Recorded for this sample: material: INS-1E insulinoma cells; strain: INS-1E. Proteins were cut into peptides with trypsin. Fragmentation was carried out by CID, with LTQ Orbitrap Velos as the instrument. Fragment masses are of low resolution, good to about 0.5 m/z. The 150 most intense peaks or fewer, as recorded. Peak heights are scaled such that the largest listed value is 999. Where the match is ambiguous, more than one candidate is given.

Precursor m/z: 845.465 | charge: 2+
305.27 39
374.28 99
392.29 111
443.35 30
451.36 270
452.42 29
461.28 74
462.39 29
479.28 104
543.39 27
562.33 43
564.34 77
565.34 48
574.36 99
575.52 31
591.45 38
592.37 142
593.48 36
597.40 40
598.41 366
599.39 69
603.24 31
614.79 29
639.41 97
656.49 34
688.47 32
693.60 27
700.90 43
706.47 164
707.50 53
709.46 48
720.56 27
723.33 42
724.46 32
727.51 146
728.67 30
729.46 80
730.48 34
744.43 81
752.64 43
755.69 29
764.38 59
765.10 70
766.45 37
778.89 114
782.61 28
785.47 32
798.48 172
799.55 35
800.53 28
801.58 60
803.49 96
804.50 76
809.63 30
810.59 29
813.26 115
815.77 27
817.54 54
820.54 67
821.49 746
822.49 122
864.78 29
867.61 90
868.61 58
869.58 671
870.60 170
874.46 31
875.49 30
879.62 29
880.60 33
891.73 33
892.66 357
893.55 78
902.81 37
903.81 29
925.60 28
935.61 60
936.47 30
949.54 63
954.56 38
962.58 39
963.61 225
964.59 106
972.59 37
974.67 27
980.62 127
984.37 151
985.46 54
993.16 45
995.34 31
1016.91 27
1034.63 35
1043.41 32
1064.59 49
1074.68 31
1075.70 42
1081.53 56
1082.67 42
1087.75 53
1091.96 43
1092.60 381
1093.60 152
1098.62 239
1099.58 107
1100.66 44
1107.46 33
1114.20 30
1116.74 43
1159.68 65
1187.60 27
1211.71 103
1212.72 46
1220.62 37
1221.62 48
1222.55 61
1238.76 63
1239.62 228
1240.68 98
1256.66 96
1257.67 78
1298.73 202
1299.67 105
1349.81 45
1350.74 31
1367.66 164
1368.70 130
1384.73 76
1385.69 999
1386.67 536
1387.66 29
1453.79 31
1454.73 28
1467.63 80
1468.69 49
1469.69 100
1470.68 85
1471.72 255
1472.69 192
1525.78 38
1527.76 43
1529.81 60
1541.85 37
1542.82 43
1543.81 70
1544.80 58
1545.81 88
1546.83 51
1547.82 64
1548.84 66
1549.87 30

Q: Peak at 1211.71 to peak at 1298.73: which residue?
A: The residue matching the gap of 87.02 is serine (S), residue mass 87.03.

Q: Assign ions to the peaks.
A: {"598.41": "y(2) +FK(itraq8)", "727.51": "y(3) +E", "798.48": "y(4) +A", "869.58": "y(5) +A", "1098.62": "y(7) +ND", "1211.71": "y(8) +I", "1298.73": "y(9) +S", "392.29": "b(1) +(itraq8)-S", "479.28": "b(2) +S", "592.37": "b(3) +I", "706.47": "b(4) +N", "821.49": "b(5) +D", "892.66": "b(6) +A", "963.61": "b(7) +A", "1092.60": "b(8) +E", "1239.62": "b(9) +F", "709.46": "y(3)-H2O", "461.28": "b(2)-H2O", "574.36": "b(3)-H2O", "688.47": "b(4)-H2O", "803.49": "b(5)-H2O", "874.46": "b(6)-H2O", "1221.62": "b(9)-H2O", "564.34": "a(3)", "451.36": "y(1) or a(2)", "462.39": "b(2)-H2O isotope", "575.52": "b(3)-H2O isotope", "593.48": "b(3) isotope", "599.39": "y(2) isotope", "707.50": "b(4) isotope", "728.67": "y(3) isotope", "799.55": "y(4) isotope", "822.49": "b(5) isotope", "870.60": "y(5) isotope", "893.55": "b(6) isotope", "964.59": "b(7) isotope", "1093.60": "b(8) isotope", "1099.58": "y(7) isotope", "1212.72": "y(8) isotope", "1240.68": "b(9) isotope", "1299.67": "y(9) isotope"}

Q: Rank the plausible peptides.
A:
  (itraq8)-SSINDAAEFK(itraq8), 0.99

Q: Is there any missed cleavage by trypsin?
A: Zero missed sites.